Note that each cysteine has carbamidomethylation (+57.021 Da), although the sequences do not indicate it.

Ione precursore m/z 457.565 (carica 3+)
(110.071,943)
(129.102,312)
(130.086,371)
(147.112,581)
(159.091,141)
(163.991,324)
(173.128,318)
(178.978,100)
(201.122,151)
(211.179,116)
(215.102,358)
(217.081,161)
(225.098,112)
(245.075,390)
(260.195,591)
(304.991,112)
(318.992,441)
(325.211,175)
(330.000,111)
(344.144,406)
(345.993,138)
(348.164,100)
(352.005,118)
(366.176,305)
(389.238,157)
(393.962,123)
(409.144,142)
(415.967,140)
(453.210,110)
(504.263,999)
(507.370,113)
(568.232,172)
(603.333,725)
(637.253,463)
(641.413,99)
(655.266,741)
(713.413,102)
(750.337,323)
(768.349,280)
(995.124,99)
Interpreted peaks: 147.112 -> y1 +K; 260.195 -> y2 +L; 389.238 -> y3 +E; 504.263 -> y4 +D; 603.333 -> y5 +V; 366.176 -> b3 +DLH; 453.210 -> b4 +S; 568.232 -> b5 +D; 655.266 -> b6 +S; 768.349 -> b7 +L; 129.102 -> y1-H2O; 130.086 -> y1-NH3; 348.164 -> b3-H2O; 637.253 -> b6-H2O; 750.337 -> b7-H2O; 201.122 -> a2; 215.102 -> int. VD; 217.081 -> int. DE-CO; 225.098 -> int. HS; 245.075 -> int. DE; 344.144 -> int. VDE; 110.071 -> H immonium
ID: DLHSDSLVDELK - 0.99
Molecular formula: C58H95N15O23
Monoisotopic mass: 1369.6725 Da
Matched intensity: 75%
Backbone bonds with an ion: 9 of 11

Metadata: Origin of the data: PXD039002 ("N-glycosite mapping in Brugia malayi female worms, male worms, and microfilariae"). Sample origin: Brugia malayi. Experimental condition: material: whole worms; time: adult female; treatment: PNGase F deglycosylation in 18O water; extract: total tryptic peptides (no enrichment). Digestion protease: trypsin. Recorded with HCD fragmentation (instrument: Q Exactive).